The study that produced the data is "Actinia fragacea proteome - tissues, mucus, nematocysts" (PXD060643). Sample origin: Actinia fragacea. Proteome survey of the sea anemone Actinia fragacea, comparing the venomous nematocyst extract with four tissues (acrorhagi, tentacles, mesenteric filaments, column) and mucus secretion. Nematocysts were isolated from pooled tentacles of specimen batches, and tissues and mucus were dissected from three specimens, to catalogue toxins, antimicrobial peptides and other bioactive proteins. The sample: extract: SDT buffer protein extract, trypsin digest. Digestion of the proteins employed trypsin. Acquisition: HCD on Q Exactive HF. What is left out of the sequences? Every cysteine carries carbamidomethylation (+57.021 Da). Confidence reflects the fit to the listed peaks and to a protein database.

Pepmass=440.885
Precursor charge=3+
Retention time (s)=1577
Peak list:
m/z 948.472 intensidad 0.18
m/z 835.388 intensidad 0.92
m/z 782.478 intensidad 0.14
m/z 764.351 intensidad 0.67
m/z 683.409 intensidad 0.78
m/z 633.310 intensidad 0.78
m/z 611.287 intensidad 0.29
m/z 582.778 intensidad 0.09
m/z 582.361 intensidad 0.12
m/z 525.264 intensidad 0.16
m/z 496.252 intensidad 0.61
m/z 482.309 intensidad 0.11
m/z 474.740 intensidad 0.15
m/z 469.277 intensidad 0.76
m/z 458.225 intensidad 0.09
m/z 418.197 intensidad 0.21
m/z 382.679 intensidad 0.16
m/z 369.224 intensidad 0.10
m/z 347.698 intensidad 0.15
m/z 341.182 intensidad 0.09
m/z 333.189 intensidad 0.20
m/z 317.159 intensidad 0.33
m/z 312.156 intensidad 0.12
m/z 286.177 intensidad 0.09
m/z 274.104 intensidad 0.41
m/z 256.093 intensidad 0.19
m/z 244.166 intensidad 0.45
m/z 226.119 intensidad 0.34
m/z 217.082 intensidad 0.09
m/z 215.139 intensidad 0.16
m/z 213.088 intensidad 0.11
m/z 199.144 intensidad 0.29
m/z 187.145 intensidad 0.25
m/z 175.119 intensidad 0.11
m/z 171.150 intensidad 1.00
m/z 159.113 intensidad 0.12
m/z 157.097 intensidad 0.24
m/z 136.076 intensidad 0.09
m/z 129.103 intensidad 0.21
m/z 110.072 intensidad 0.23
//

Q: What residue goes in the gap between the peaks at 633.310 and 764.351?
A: Observed 131.041, residue mass 131.040, matched to methionine (M).

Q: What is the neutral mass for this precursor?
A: Evaluating 3 × (m/z − 1.00728) gives 1319.633 Da.

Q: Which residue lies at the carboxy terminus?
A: R, that is, arginine.

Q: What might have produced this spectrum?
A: VGDTLAMHYTGR (99%)

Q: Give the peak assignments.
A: 110.072 -> immonium H | 129.103 -> a2 | 136.076 -> immonium Y | 157.097 -> b2 | 175.119 -> y1 | 187.145 -> int(TL-CO) | 215.139 -> int(TL) | 217.082 -> int(DT) | 256.093 -> int(GDT-H2O) | 274.104 -> int(GDT) | 286.177 -> int(TLA) | 317.159 -> y5 2+ | 333.189 -> y3 | 382.679 -> y6 2+ | 418.197 -> y7 2+ | 474.740 -> y8 2+ | 496.252 -> y4 | 525.264 -> y9 2+ | 582.778 -> y10 2+ | 611.287 -> y11 2+ | 633.310 -> y5 | 764.351 -> y6 | 835.388 -> y7 | 948.472 -> y8

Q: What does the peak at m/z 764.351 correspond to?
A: For m/z 764.351, the assignment is y6: the last 6 residues (MHYTGR), charge 1+.

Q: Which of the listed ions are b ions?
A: b2.

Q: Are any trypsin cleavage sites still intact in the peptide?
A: Count: 0.